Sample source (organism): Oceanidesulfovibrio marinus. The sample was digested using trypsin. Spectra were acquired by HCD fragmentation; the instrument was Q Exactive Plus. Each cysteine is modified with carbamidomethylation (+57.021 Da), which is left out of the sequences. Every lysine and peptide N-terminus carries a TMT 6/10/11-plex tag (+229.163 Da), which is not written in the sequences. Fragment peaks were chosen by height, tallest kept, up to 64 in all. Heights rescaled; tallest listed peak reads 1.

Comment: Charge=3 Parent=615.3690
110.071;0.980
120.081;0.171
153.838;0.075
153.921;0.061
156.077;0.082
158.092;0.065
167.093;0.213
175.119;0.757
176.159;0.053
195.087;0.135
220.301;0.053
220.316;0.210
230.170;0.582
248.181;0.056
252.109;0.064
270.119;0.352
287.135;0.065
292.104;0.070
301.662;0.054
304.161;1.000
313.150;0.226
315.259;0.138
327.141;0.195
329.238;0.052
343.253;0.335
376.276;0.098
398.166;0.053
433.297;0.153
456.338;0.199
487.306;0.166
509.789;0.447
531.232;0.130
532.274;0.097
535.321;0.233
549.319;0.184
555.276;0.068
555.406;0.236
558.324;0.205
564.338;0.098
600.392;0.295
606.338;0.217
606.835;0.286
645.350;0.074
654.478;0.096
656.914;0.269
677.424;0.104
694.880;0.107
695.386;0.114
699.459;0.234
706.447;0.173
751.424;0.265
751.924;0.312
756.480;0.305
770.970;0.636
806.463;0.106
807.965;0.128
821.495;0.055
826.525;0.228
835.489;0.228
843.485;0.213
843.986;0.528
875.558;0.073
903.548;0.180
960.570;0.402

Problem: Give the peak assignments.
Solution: 175.119 y1 | 304.161 y2 | 532.274 y4 | 509.789 y6^2 | 645.350 y9^2 | 694.880 y10^2 | 751.424 y11^2 | 343.253 b1 | 456.338 b2 | 555.406 b3 | 654.478 b4 | 826.525 b6 | 656.914 b8^2 | 706.447 b9^2 | 770.970 b10^2 | 835.489 b11^2 | 158.092 y1-17 | 287.135 y2-17 | 315.259 a1 | 230.170 cleaved tag | 695.386 y10^2 isotope | 751.924 y11^2 isotope

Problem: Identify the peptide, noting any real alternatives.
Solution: ILVVGDKEVEER
Estimated confidence: secure, 99%

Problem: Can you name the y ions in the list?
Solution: y1, y2, y4, y6, y9, y10 and y11.